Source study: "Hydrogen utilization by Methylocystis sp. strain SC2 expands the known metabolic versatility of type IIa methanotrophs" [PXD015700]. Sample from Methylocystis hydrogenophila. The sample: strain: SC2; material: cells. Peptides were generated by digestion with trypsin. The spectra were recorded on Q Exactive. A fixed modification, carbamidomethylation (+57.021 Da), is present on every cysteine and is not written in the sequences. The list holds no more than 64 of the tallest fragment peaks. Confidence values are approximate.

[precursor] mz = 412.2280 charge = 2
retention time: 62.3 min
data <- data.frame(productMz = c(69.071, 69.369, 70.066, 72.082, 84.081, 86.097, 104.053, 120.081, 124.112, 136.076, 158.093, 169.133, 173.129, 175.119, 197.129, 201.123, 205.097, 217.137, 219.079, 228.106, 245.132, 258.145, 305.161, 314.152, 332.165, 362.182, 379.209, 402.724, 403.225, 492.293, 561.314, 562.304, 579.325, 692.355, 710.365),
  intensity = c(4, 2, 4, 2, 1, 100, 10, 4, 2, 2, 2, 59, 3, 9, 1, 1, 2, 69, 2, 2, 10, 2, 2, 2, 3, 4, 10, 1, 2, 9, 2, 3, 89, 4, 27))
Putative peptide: IMSLGFR (almost certain)
PTMs: none | Formula: C37H62N10O9S | Theoretical neutral mass: 822.4422 Da | Error: -0.9 ppm | Explained intensity: 82% | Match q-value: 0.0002 | Measured neutral mass: 822.441 Da
Ion assignments: 86.097 is Imm-L/I; 579.325 is y5; 217.137 is a2; 710.365 is y6; 379.209 is y3; 104.053 is Imm-M; 245.132 is b2; 175.119 is y1; 492.293 is y4; 692.355 is y6-H2O; 120.081 is Imm-F; 362.182 is y3-NH3; 173.129 is SL-CO internal; 332.165 is b3; 562.304 is y5-NH3; 158.093 is y1-NH3; 314.152 is b3-H2O; 219.079 is MS internal; 561.314 is y5-H2O; 305.161 is y2-NH3; 403.225 is prec-H2O++; 205.097 is GF internal; 258.145 is SLG internal; 201.123 is SL internal